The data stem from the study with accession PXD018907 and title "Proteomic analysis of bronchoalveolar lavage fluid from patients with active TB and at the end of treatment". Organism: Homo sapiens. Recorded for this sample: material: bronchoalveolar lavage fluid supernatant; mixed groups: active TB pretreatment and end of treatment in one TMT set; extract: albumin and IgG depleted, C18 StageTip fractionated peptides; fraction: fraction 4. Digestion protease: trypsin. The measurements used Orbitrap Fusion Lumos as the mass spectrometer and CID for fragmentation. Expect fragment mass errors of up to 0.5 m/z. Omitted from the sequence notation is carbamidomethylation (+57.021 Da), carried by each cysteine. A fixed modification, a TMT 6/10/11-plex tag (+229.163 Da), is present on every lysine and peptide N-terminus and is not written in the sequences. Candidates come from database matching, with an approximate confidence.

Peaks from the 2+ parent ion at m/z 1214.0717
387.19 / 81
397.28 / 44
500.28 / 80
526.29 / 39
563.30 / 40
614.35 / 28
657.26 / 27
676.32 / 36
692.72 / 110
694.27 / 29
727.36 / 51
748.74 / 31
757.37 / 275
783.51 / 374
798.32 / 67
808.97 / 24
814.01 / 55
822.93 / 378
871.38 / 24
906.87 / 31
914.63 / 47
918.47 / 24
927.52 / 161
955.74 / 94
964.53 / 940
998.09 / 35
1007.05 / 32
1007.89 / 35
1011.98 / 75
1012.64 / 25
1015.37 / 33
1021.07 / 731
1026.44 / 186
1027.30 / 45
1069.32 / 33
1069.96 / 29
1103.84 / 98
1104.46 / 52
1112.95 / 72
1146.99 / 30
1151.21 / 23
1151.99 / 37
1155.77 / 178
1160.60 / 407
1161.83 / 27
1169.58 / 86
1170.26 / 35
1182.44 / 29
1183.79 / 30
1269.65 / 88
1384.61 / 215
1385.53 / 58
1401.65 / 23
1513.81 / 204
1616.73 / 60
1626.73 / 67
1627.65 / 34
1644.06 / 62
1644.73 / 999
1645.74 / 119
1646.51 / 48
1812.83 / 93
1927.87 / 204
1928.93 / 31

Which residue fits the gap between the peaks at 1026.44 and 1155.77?
With a residue mass of 129.04, glutamate (E) matches the gap of 129.33.

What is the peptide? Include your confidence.
SHCIAEVENDEMPADLPSLA
Conf.: 99%

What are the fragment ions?
387.19 = y4; 500.28 = y5; 783.51 = y8; 914.63 = y9; 1401.65 = y13; 614.35 = b3; 727.36 = b4; 798.32 = b5; 927.52 = b6; 1026.44 = b7; 1155.77 = b8; 1269.65 = b9; 1384.61 = b10; 1513.81 = b11; 757.37 = b11^2+; 1644.73 = b12; 822.93 = b12^2+; 1812.83 = b14; 1927.87 = b15; 964.53 = b15^2+; 1021.07 = b16^2+; 1169.58 = b19^2+; 1626.73 = b12-H2O; 1160.60 = b19-H2O^2+; 1616.73 = a12; 1027.30 = b7 M+1; 1385.53 = b10 M+1; 1645.74 = b12 M+1; 1928.93 = b15 M+1

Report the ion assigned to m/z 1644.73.
m/z 1644.73 is b12: the first 12 residues (SHCIAEVENDEM), charge 1+.

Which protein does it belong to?
Albumin (ALB, P02768), residues 311 to 330.

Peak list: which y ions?
y4, y5, y8, y9 and y13.